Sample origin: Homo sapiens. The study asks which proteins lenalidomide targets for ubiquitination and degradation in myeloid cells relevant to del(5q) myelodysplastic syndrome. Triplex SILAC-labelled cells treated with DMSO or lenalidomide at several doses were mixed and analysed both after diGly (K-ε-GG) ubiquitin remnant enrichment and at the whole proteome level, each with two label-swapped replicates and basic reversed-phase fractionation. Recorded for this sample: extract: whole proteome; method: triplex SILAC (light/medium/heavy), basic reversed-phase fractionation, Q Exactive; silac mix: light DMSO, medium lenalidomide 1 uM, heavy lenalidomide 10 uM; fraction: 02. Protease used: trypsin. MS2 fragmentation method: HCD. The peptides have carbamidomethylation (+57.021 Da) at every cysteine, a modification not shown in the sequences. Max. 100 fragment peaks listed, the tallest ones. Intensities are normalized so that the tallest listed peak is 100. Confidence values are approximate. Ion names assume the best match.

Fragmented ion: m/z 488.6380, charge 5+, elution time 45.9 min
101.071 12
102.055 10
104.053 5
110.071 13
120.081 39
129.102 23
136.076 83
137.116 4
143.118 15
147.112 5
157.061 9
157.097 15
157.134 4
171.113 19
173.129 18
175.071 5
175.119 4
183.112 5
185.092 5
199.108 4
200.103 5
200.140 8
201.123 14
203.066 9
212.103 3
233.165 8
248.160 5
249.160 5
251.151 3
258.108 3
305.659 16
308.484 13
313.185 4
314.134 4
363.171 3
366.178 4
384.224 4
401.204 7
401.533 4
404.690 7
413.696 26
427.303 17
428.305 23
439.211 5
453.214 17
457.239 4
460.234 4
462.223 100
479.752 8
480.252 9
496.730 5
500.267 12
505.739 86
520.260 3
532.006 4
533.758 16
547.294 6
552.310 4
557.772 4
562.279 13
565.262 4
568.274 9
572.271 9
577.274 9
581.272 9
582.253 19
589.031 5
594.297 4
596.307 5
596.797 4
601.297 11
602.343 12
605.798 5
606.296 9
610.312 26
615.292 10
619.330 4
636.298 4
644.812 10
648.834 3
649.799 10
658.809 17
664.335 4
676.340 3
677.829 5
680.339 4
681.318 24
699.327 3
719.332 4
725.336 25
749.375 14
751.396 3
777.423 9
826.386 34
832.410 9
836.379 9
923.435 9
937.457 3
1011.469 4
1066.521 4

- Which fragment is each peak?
  y1 = 147.112 | y4 = 610.312 | y4(2+) = 305.659 | y5 = 725.336 | y5(2+) = 363.171 | y6 = 826.386 | y6(2+) = 413.696 | y7 = 923.435 | y7(2+) = 462.223 | y7(3+) = 308.484 | y8(2+) = 505.739 | y9(2+) = 562.279 | y10(2+) = 605.798 | b2 = 203.066 | b4 = 453.214 | b5 = 582.253 | b6 = 681.318 | b8 = 937.457 | b9 = 1066.521 | b9(2+) = 533.758 | b10(2+) = 615.292 | b11(2+) = 658.809 | b15(3+) = 572.271 | y1-H2O = 129.102 | y6-H2O(2+) = 404.690 | y8-H2O(2+) = 496.730 | y10-H2O(2+) = 596.797 | b8-H2O(2+) = 460.234 | b10-H2O(2+) = 606.296 | b11-H2O(2+) = 649.799 | a2 = 175.071 | internal SP-CO = 157.097 | internal PT-CO = 171.113 | internal SI-CO = 173.129 | internal SI-H2O = 183.112 | internal SP = 185.092 | internal PT = 199.108 | internal SI = 201.123 | internal LH = 251.151 | internal QE = 258.108 | internal PTD = 314.134 | internal DLH = 366.178 | immonium Q = 101.071 | immonium E = 102.055 | immonium H = 110.071 | immonium F = 120.081 | immonium Y = 136.076

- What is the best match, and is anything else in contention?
  SDLHEVKQEYSISPTDFCRK (0.99)

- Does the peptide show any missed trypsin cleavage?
  n = 2; after K7 and R19.